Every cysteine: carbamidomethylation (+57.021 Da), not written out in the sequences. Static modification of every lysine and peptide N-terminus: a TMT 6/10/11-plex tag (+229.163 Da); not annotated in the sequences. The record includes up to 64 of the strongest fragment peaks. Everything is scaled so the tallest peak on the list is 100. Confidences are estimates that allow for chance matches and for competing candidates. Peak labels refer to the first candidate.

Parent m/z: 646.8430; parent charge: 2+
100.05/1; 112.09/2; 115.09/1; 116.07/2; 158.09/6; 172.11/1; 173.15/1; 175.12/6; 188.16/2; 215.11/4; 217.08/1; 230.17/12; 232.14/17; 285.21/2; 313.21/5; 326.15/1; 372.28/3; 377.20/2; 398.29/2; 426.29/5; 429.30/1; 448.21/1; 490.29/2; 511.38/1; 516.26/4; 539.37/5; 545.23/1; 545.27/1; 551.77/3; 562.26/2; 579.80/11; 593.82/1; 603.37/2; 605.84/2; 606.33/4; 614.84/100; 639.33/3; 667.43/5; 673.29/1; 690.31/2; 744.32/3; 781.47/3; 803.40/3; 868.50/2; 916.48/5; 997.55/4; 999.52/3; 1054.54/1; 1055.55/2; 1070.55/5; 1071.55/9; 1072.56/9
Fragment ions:
mz,ion
175.12,y1
232.14,y2
448.21,y4
562.26,y5
690.31,y6
803.40,y7
916.48,y8
377.20,b1
490.29,b2
603.37,b3
158.09,y1-17
215.11,y2-17
545.23,y5-17
673.29,y6-17
426.29,b2-64
539.37,b3-64
667.43,b4-64
781.47,b5-64
868.50,b6-64
997.55,b7-64
614.84,parent-64^2
112.09,immonium R-17
230.17,tag ion
Peptide call: M[+15.9949]LLQNSEGR
Estimated confidence: secure
Molecular formula: C50[13C]4H94N15[15N]O18S | Monoisotopic mass: 1291.6757 Da | Matched intensity: 69% | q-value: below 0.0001 | Source protein: U5 small nuclear ribonucleoprotein 200 kDa helicase (Snrnp200, Q6P4T2) | Protein's organism: Mus musculus | Precursor neutral mass: 1291.671 Da | Order not shown by the fragments: S6-E7

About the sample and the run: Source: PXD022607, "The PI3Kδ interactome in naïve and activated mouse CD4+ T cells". Biological source: Mus musculus. Recorded for this sample: material: CD4+ T cell blasts; extract: streptavidin affinity purification; mixed: p110δ-AviTag vs control pull-down, unstimulated vs TCR-stimulated. The protease here was trypsin. Instrument: Q Exactive Plus, HCD.